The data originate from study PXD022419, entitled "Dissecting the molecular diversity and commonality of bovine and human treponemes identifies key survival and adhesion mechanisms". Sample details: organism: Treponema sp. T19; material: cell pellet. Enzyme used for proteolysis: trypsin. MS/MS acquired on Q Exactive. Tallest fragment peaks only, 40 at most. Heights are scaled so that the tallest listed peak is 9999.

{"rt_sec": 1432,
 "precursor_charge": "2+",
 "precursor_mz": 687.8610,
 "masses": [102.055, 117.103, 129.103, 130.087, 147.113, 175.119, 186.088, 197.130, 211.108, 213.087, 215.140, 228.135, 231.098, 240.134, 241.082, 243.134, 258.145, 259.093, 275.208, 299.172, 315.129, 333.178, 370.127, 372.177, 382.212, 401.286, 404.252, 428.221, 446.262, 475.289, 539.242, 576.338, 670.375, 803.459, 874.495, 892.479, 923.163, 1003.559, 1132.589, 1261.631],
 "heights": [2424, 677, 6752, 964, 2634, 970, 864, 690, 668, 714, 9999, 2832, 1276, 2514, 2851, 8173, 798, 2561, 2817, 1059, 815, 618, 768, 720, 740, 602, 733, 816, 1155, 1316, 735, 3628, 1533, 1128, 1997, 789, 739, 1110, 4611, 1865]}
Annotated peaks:
102.055: immonium E
129.103: y(1)-H2O
130.087: y(1)-NH3
147.113: y(1)
186.088: int AN
215.140: a(2)
228.135: int NL
231.098: int EE-CO
240.134: int EK-H2O
241.082: int EE-H2O
243.134: b(2)
258.145: int EK
259.093: int EE
275.208: y(2)
299.172: int ANL
315.129: int EAN
372.177: b(3)
404.252: y(3)
475.289: y(4)
576.338: y(5)
803.459: y(7)
874.495: y(8)
1132.589: y(10)
1261.631: y(11)
Peptide: IEEEANLTAEKK - firm, 99%
Mods: none
Bonds covered: 10 of 11
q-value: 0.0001
Observed mass: 1373.707 Da
Residues whose order the peaks leave open: N6-L7